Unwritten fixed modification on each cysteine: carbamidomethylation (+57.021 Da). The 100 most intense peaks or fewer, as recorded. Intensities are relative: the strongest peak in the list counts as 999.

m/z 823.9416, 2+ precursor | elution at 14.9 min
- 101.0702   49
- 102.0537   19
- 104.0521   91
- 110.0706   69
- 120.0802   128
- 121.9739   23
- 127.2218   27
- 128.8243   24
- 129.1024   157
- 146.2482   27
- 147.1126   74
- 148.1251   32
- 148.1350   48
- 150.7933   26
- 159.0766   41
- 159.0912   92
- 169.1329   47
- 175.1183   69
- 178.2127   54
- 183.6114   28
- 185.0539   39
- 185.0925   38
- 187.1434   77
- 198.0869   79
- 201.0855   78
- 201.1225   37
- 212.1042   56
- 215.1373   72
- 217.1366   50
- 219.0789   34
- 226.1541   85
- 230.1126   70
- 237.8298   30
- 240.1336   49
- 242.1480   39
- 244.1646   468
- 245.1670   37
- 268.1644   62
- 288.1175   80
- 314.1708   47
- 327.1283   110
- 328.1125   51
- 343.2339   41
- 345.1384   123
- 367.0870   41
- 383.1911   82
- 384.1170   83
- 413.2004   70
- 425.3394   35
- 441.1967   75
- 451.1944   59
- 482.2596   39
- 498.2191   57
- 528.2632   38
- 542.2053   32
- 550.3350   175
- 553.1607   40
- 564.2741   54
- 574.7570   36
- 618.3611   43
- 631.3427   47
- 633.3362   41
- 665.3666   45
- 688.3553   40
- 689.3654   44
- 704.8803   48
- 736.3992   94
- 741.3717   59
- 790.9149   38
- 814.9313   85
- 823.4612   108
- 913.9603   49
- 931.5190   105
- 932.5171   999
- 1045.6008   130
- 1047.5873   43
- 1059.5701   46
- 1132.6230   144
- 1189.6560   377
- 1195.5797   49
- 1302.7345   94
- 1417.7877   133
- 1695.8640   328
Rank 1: QTDLGSLPVADVLYR
P(correct): 99%
Also possible: none found
Modified residues: none
Elemental formula: C73H119N19O24
Theoretical neutral mass: 1645.8675 Da
Mass error: +0.7 ppm
Explained intensity: 45%
Backbone bonds with an ion: 10 of 14
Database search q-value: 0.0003
Measured neutral mass: 1645.869 Da
Explained peaks:
175.12,y1
550.34,y4
665.37,y5
736.40,y6
932.52,y8
1045.60,y9
1132.62,y10
1189.66,y11
1302.73,y12
1417.79,y13
230.11,b2
345.14,b3
212.10,b2-H2O
327.13,b3-H2O
328.11,b3-NH3
441.20,b4-NH3
498.22,b5-NH3
101.07,a1
814.93,p-H2O++
201.12,int(SL)
268.16,int(PVA)
383.19,int(PVAD)
482.26,int(PVADV)

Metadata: Enzymatic digestion was performed using trypsin. What were the spectra measured on? Orbitrap Fusion Lumos.